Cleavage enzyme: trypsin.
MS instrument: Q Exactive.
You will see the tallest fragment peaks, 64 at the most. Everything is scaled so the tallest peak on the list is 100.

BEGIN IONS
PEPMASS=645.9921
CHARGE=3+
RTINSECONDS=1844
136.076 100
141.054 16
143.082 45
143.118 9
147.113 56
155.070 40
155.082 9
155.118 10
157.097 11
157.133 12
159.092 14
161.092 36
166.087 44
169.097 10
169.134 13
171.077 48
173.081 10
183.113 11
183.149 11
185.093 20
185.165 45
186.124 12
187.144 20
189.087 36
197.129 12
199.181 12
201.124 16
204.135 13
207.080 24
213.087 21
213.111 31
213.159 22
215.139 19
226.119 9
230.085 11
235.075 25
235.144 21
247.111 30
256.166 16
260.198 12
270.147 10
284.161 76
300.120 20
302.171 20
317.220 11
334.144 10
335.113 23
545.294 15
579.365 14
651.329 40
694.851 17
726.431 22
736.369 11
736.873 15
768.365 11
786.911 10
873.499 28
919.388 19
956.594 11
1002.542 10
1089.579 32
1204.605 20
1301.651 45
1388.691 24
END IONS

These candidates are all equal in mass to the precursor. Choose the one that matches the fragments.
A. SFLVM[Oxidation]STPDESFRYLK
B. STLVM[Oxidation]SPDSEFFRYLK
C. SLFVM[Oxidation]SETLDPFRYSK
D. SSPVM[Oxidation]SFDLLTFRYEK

B (STLVM[Oxidation]SPDSEFFRYLK). Matched fragment ions of the b and y series: 4 for A, 16 for B, 2 for C and 1 for D.

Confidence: 0.99
Identified fragments: 136.08 Imm-Y; 147.11 y1; 157.10 int. SP-CO; 161.09 a2; 171.08 b2-H2O; 185.09 int. SP; 185.17 int. LV-CO; 187.14 int. TL-CO; 189.09 b2; 197.13 int. TL-H2O; 207.08 int. M[Oxidation]S-CO; 213.09 int. PD; 213.16 int. LV; 215.14 int. TL; 235.08 int. M[Oxidation]S; 247.11 int. VM[Oxidation]; 260.20 y2; 284.16 b3-H2O; 300.12 int. SPD; 302.17 b3; 334.14 int. VM[Oxidation]S; 545.29 y8²⁺; 579.37 y4; 651.33 y10²⁺; 694.85 y11²⁺; 726.43 y5; 736.37 y12-CH4SO²⁺; 736.87 y12-CH4SO²⁺ M+1; 768.37 y12²⁺; 873.50 y6; 1002.54 y7; 1089.58 y8; 1204.61 y9; 1301.65 y10; 1388.69 y11